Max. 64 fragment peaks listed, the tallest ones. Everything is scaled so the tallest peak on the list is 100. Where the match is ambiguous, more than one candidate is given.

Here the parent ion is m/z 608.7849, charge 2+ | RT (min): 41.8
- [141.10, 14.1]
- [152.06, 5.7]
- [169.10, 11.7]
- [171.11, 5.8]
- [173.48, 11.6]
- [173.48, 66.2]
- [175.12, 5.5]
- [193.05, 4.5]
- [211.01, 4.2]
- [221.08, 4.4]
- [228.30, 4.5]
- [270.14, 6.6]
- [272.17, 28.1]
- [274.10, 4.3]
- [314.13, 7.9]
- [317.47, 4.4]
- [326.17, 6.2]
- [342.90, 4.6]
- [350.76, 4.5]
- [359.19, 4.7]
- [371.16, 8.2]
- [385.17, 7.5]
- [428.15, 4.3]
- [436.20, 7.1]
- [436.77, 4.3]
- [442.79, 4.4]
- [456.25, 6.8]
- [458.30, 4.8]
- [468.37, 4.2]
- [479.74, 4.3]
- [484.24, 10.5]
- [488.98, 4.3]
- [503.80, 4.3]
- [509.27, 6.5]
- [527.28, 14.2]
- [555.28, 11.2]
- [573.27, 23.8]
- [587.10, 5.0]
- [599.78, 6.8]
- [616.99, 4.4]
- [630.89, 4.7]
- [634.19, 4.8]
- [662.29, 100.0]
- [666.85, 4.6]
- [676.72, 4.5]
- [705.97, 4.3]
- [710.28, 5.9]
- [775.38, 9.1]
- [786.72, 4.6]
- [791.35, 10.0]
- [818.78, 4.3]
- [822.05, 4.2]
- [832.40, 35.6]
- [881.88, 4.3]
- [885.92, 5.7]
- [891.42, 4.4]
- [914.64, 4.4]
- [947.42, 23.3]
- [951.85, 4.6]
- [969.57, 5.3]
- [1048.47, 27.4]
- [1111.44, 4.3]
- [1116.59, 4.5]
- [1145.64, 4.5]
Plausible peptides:
- APTDGLPETC[Carbamidomethyl]R	99%
PTMs: carbamidomethylation on C10; Molecular formula: C49H81N15O19S; Calculated mass: 1215.5554 Da; Precursor error: -0.1 ppm; Bonds covered: 8 of 10; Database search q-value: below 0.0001; Protein: Uncharacterized protein (CHLRE_11g476351v5, A0A2K3CVJ8); Position in protein: 268-278; Protein's organism: Chlamydomonas reinhardtii
Explained peaks:
- [141.10, 14.1] (a2)
- [152.06, 5.7] (?)
- [169.10, 11.7] (b2)
- [171.11, 5.8] (int(GL))
- [173.48, 11.6] (?)
- [173.48, 66.2] (?)
- [175.12, 5.5] (y1)
- [193.05, 4.5] (?)
- [211.01, 4.2] (?)
- [221.08, 4.4] (?)
- [228.30, 4.5] (?)
- [270.14, 6.6] (b3)
- [272.17, 28.1] (?)
- [274.10, 4.3] (int(TDG))
- [314.13, 7.9] (int(PTD))
- [317.47, 4.4] (?)
- [326.17, 6.2] (?)
- [342.90, 4.6] (?)
- [350.76, 4.5] (?)
- [359.19, 4.7] (?)
- [371.16, 8.2] (int(PTDG))
- [385.17, 7.5] (b4)
- [428.15, 4.3] (?)
- [436.20, 7.1] (y3)
- [436.77, 4.3] (?)
- [442.79, 4.4] (?)
- [456.25, 6.8] (?)
- [458.30, 4.8] (?)
- [468.37, 4.2] (?)
- [479.74, 4.3] (?)
- [484.24, 10.5] (int(PTDGL))
- [488.98, 4.3] (?)
- [503.80, 4.3] (?)
- [509.27, 6.5] (?)
- [527.28, 14.2] (a6)
- [555.28, 11.2] (b6)
- [573.27, 23.8] (y10^2)
- [587.10, 5.0] (?)
- [599.78, 6.8] (p-H2O^2)
- [616.99, 4.4] (?)
- [630.89, 4.7] (?)
- [634.19, 4.8] (?)
- [662.29, 100.0] (y5)
- [666.85, 4.6] (?)
- [676.72, 4.5] (?)
- [705.97, 4.3] (?)
- [710.28, 5.9] (?)
- [775.38, 9.1] (y6)
- [786.72, 4.6] (?)
- [791.35, 10.0] (?)
- [818.78, 4.3] (?)
- [822.05, 4.2] (?)
- [832.40, 35.6] (y7)
- [881.88, 4.3] (?)
- [885.92, 5.7] (?)
- [891.42, 4.4] (?)
- [914.64, 4.4] (?)
- [947.42, 23.3] (y8)
- [951.85, 4.6] (?)
- [969.57, 5.3] (?)
- [1048.47, 27.4] (y9)
- [1111.44, 4.3] (?)
- [1116.59, 4.5] (?)
- [1145.64, 4.5] (?)

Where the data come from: Taxonomy: Chlamydomonas reinhardtii. Conditions of this sample: material: soluble secretome of mating gametes; extract: SDS-PAGE gel slice, tryptic digest. The proteins underwent trypsin digestion. Precursors were fragmented using HCD; instrument: Orbitrap Fusion.